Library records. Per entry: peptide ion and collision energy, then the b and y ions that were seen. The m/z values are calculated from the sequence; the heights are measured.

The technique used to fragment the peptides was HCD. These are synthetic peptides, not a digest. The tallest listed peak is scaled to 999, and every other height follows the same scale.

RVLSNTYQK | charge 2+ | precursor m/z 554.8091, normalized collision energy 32
[962.505] 589 b8+,
[952.510] 40 y8+,
[853.441] 40 y7+,
[834.447] 969 b7+,
[740.357] 60 y6+,
[671.383] 999 b6+,
[570.336] 280 b5+,
[481.756] 30 b8++,
[456.293] 50 b4+,
[438.235] 90 y3+,
[369.261] 80 b3+,
[336.195] 70 b6++,
[275.171] 240 y2+,
[147.113] 699 y1+

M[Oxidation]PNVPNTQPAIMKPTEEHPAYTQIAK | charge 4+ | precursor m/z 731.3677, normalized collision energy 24
[1013.027] 458 y18++,
[928.982] 83 y16++,
[898.409] 83 b8+,
[893.458] 42 y24+++,
[891.493] 208 y8+,
[872.440] 125 y15++,
[855.444] 83 y23+++,
[822.421] 999 y22+++,
[806.920] 42 y14++,
[788.377] 42 b21+++,
[742.873] 250 y13++,
[677.992] 83 b18+++,
[675.687] 291 y18+++,
[579.301] 83 y10++,
[458.207] 333 b4+,
[446.250] 208 y8++,
[359.138] 42 b3+,
[245.095] 125 b2+

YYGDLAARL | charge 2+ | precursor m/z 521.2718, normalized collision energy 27
[878.473] 190 y8+,
[715.410] 999 y7+,
[658.388] 70 y6+,
[543.361] 140 y5+,
[499.182] 40 b4+,
[455.725] 10 b8++,
[439.740] 30 y8++,
[430.277] 120 y4+,
[384.155] 30 b3+,
[359.240] 40 y3+,
[327.134] 160 b2+

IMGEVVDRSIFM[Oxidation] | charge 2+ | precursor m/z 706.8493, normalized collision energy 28
[1299.607] 130 y11+,
[1247.645] 210 b11+,
[1168.567] 999 y10+,
[1111.545] 90 y9+,
[1100.577] 430 b10+,
[987.493] 130 b9+,
[982.503] 460 y8+,
[900.461] 50 b8+,
[883.434] 749 y7+,
[784.366] 380 y6+,
[744.360] 10 b7+,
[669.339] 110 y5+,
[650.307] 100 y11++,
[629.333] 30 b6+,
[584.787] 40 y10++,
[530.264] 130 b5+,
[513.238] 30 y4+,
[494.250] 30 b9++,
[491.755] 20 y8++,
[431.196] 290 b4+,
[426.206] 30 y3+,
[313.122] 959 y2+,
[302.153] 220 b3+,
[245.132] 579 b2+,
[166.053] 689 y1+

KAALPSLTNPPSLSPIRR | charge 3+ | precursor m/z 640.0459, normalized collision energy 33
[1022.611] 30 y9+,
[925.558] 20 y8+,
[896.520] 100 b9+,
[895.518] 190 y17++,
[859.999] 190 y16++,
[824.481] 90 y15++,
[767.939] 999 y14++,
[719.412] 80 y13++,
[675.896] 30 y12++,
[628.389] 10 y5+,
[619.354] 60 y11++,
[568.830] 40 y10++,
[541.357] 10 y4+,
[511.809] 150 y9++,
[463.283] 20 y8++,
[384.261] 160 b4+,
[371.240] 10 y6++,
[271.176] 70 b3+,
[200.139] 50 b2+,
[175.119] 260 y1+

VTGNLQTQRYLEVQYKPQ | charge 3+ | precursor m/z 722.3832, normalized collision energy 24
[1033.537] 300 y17++,
[983.013] 799 y16++,
[897.481] 300 y14++,
[891.457] 200 y7+,
[840.939] 599 y13++,
[776.910] 500 y12++,
[762.414] 200 y6+,
[726.386] 200 y11++,
[714.378] 100 b7+,
[702.367] 200 b12++,
[663.346] 200 y5+,
[662.356] 300 y10++,
[535.287] 200 y4+,
[485.272] 100 b5+,
[244.129] 999 y2+,
[201.123] 400 b2+,
[147.076] 599 y1+

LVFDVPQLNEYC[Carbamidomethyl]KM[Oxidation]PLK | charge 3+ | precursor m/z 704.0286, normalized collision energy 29
[1536.755] 40 y12+,
[1439.702] 10 y11+,
[1311.644] 50 y10+,
[1198.559] 60 y9+,
[1084.517] 20 y8+,
[998.997] 30 y16++,
[955.474] 40 y7+,
[949.463] 480 y15++,
[875.929] 100 y14++,
[818.415] 210 y13++,
[792.411] 30 y6+,
[768.881] 999 y12++,
[720.355] 30 y11++,
[656.325] 40 y10++,
[632.380] 20 y5+,
[574.324] 20 b5+,
[504.285] 40 y4+,
[475.255] 110 b4+,
[360.228] 20 b3+,
[357.250] 160 y3+,
[260.197] 20 y2+,
[213.160] 370 b2+,
[147.113] 70 y1+

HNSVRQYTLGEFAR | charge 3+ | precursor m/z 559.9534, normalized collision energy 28
[1084.542] 10 y9+,
[956.484] 30 y8+,
[793.420] 50 y7+,
[770.897] 999 y13++,
[752.371] 20 b13++,
[722.369] 10 b6+,
[716.852] 40 b12++,
[713.875] 500 y12++,
[692.373] 90 y6+,
[670.359] 60 y11++,
[643.318] 100 b11++,
[620.825] 20 y10++,
[579.289] 190 y5+,
[578.797] 20 b10++,
[550.286] 100 b9++,
[522.267] 30 y4+,
[493.744] 110 b8++,
[443.220] 40 b7++,
[393.224] 50 y3+,
[361.688] 90 b6++,
[297.659] 20 b5++,
[252.109] 150 b2+,
[175.119] 50 y1+

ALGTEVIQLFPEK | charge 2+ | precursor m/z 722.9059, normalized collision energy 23
[1298.699] 20 b12+,
[1260.683] 529 y11+,
[1203.662] 80 y10+,
[1102.614] 300 y9+,
[1072.604] 330 b10+,
[973.572] 360 y8+,
[925.535] 320 b9+,
[874.503] 519 y7+,
[812.451] 110 b8+,
[761.419] 330 y6+,
[687.387] 70 y12++,
[684.393] 140 b7+,
[633.361] 180 y5+,
[630.845] 110 y11++,
[602.335] 30 y10++,
[571.309] 210 b6+,
[551.811] 20 y9++,
[520.277] 719 y4+,
[472.240] 120 b5+,
[373.208] 999 y3+,
[343.198] 130 b4+,
[276.155] 30 y2+,
[242.150] 70 b3+,
[185.128] 240 b2+,
[147.113] 60 y1+

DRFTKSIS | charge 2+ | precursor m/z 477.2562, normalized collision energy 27
[848.462] 31 b7+,
[735.378] 546 b6+,
[682.377] 31 y6+,
[648.346] 999 b5+,
[520.251] 234 b4+,
[424.735] 921 b7++,
[419.743] 484 y7++,
[419.204] 47 b3+,
[368.193] 375 b6++,
[324.677] 62 b5++,
[306.166] 31 y3+,
[272.135] 47 b2+,
[219.134] 203 y2+,
[106.050] 31 y1+